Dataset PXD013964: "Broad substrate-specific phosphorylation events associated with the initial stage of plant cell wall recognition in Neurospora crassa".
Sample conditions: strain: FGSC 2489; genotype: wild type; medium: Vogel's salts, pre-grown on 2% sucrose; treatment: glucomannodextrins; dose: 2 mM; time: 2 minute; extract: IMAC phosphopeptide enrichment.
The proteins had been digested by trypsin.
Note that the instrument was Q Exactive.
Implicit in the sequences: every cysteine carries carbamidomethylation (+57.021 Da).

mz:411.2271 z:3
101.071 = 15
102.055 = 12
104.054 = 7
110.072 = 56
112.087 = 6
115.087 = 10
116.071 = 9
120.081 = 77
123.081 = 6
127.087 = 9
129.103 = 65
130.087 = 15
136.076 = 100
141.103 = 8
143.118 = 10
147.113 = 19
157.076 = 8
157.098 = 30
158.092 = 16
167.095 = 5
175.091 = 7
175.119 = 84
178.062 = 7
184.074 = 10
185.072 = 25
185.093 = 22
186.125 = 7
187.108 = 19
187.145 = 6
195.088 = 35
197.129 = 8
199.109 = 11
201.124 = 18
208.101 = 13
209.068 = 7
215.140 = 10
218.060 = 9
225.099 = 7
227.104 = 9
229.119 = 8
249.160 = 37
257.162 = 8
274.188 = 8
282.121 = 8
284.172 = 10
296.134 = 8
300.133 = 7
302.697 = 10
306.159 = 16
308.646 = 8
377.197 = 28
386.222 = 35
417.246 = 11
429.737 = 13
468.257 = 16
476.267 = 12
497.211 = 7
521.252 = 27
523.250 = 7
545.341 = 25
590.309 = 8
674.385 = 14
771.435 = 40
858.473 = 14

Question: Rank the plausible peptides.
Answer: IYPSPEKLER
Conf.: secure
Competing matches: -

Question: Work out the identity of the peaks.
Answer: 136.076: imm(Y); 175.119: y1+; 771.435: y6+; 249.160: a2+; 386.222: y6++; 545.341: y4+; 158.092: y1-NH3+; 858.473: y7+; 674.385: y5+; 429.737: y7++; 102.055: imm(E); 417.246: y3+; 112.087: imm(R-NH3)